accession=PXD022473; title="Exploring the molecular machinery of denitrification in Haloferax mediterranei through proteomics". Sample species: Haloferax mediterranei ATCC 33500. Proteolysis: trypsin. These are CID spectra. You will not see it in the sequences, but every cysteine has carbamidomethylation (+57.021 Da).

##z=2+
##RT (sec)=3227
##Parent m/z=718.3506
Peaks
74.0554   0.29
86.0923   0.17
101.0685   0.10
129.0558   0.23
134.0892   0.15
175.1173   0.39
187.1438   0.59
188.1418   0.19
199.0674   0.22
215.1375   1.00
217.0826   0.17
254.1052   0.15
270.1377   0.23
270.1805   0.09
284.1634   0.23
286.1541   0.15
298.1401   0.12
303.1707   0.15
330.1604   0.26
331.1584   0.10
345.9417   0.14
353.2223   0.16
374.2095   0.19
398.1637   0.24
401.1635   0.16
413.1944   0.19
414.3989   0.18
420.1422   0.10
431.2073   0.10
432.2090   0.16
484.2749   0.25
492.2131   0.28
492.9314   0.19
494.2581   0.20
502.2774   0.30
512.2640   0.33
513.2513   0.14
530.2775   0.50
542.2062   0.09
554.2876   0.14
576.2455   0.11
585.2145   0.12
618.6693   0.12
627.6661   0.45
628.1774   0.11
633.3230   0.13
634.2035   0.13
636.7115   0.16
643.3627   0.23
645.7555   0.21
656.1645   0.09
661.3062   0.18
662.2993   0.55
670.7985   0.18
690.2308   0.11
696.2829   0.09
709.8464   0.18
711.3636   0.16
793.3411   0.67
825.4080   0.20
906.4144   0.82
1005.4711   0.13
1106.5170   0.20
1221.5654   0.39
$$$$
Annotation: 175.1173: y1 +R | 303.1707: y2 +Q | 374.2095: y3 +A | 502.2774: y4 +Q | 662.2993: y5 +C | 793.3411: y6 +M | 906.4144: y7 +L | 1005.4711: y8 +V | 1106.5170: y9 +T | 1221.5654: y10 +D | 215.1375: b2 +TI | 330.1604: b3 +D | 431.2073: b4 +T | 530.2775: b5 +V | 643.3627: b6 +L | 286.1541: y2-NH3 | 413.1944: b4-H2O | 512.2640: b5-H2O | 187.1438: a2 | 709.8464: prec-NH3²⁺
Candidates, best first:
1. TIDTVLMCQAQR | secure
Modified residues: only the fixed ones | Calculated monoisotopic mass: 1434.6959 Da | Mass error: -6.5 ppm | Bonds covered: 10 of 11 | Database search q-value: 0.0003 | Taxon: Haloferax mediterranei | Stretches of unproven order: T1-I2